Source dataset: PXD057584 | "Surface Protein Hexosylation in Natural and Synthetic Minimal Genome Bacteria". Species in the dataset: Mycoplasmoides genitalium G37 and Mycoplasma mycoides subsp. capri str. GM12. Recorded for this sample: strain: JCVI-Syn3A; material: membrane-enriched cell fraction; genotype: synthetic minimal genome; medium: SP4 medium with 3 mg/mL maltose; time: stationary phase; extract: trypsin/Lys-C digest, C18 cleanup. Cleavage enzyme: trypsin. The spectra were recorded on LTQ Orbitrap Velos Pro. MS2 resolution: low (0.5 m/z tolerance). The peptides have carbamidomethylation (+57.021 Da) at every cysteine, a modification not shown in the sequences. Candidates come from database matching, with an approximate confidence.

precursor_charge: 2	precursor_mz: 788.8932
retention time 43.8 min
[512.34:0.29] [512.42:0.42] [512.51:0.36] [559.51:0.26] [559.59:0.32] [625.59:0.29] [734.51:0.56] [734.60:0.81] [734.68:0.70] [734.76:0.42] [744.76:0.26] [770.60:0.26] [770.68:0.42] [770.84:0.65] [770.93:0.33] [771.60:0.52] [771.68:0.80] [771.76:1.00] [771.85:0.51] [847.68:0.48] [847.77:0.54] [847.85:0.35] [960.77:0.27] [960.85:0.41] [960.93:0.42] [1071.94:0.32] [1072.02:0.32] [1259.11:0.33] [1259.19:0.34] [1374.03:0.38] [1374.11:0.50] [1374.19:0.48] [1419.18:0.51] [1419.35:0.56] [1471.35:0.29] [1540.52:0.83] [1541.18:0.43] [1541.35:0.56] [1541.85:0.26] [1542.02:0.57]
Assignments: y7 at 734.60, y8 at 847.77, y9 at 960.93, y14 at 1419.18, b13 at 1259.11, b14 at 1374.11
Top candidate: SAGSSVQLLGKDDDGK
Est. probability: 90%
Could also be: none
PTMs: none; Molecular formula: C64H109N19O27; Calculated mass: 1575.7740 Da; Intensity explained: 17%; Bonds covered: 6 of 15; Protein match: Large ribosomal subunit protein uL2 (rplB, Q6MSM8); Residues the ladder does not order: S1-A2, G3-Q7, G10-D13, G15-K16